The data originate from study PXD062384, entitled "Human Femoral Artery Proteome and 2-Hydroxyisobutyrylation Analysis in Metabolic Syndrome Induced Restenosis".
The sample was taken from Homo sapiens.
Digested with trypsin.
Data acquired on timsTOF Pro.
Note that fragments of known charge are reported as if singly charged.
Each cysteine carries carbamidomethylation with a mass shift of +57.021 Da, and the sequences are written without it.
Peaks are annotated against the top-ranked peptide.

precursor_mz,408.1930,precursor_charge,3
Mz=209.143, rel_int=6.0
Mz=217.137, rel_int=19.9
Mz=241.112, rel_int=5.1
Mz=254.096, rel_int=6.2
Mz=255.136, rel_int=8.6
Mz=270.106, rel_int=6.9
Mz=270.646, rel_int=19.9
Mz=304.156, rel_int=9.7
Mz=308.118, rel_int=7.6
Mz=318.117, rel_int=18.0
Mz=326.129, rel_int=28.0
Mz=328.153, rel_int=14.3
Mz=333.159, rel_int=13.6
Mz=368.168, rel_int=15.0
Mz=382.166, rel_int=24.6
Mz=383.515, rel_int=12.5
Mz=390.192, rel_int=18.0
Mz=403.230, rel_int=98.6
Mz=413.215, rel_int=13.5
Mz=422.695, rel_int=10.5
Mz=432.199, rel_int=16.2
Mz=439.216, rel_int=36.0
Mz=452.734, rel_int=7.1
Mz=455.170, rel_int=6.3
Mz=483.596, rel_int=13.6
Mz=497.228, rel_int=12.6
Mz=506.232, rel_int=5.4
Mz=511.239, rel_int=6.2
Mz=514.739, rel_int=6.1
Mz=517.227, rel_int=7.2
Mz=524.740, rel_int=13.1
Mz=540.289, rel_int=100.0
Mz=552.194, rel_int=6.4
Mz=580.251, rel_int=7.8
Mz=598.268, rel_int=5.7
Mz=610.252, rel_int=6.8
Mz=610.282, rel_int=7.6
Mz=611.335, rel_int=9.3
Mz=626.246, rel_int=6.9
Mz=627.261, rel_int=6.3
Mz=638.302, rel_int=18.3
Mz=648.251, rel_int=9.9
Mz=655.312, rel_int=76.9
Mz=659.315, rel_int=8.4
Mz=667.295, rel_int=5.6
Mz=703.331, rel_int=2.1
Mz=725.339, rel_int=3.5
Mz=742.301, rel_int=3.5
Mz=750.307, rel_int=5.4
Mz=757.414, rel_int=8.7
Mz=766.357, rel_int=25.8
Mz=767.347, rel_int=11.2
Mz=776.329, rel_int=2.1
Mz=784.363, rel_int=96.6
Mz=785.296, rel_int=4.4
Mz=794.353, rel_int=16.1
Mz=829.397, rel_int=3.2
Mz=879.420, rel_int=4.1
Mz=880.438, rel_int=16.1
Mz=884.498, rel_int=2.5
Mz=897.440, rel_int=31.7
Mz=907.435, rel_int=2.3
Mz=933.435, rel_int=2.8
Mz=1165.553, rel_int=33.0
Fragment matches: [(304.156, "y2"), (403.230, "y3"), (540.289, "y4"), (270.646, "y4++"), (655.312, "y5"), (784.363, "y6"), (897.440, "y7"), (514.739, "y8++"), (1165.553, "y9"), (326.129, "b3"), (439.216, "b4"), (766.357, "y6-H2O"), (767.347, "y6-NH3"), (879.420, "y7-H2O"), (506.232, "y8-NH3++"), (308.118, "b3-H2O")]
Proposed peptide: GHMLEN(deam)HVER (0.99)
Chemical formula: C50H79N17O17S; Share of listed intensity explained: 57%; Backbone bonds with an ion: 8 of 9; From protein: Inter-alpha-trypsin inhibitor heavy chain H1 (ITIH1, P19827); Protein positions: 555-564; Protein's organism: Homo sapiens; Order not fixed by the main ion series: E9-R10